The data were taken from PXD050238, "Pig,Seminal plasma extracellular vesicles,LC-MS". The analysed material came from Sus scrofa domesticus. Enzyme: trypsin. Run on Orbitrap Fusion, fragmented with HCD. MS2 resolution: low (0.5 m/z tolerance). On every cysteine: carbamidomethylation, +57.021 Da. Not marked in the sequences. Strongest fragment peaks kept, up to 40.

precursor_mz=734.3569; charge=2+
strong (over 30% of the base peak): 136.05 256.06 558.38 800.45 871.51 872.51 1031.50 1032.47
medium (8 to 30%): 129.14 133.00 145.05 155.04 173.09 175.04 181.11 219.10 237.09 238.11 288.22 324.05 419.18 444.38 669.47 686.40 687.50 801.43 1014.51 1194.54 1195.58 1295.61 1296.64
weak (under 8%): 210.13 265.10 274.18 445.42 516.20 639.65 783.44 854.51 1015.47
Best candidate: ATTYCANQNGVLR
Conf.: 99%
Formula: C60H98N20O21S; Calculated monoisotopic mass: 1466.6936 Da; Matched intensity: 84%; Bonds covered: 10 of 12; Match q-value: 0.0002; Precursor neutral mass: 1466.699 Da; Residues the ladder does not order: A1-T2, G10-V11
Annotated peaks: 136.05 [imm. Y], 145.05 [a2], 155.04 [b2-18], 173.09 [b2], 175.04 [y1], 256.06 [b3-18], 274.18 [b3], 288.22 [y2], 419.18 [b4-18], 444.38 [y4], 445.42 [y4 iso1], 516.20 [y9^2], 558.38 [y5], 686.40 [y6], 687.50 [y6 iso1], 783.44 [y7-17], 800.45 [y7], 801.43 [y7 iso1], 854.51 [y8-17], 871.51 [y8], 872.51 [y8 iso1], 1014.51 [y9-17], 1015.47 [y9-17 iso1], 1031.50 [y9], 1032.47 [y9 iso1], 1194.54 [y10], 1195.58 [y10 iso1], 1295.61 [y11], 1296.64 [y11 iso1]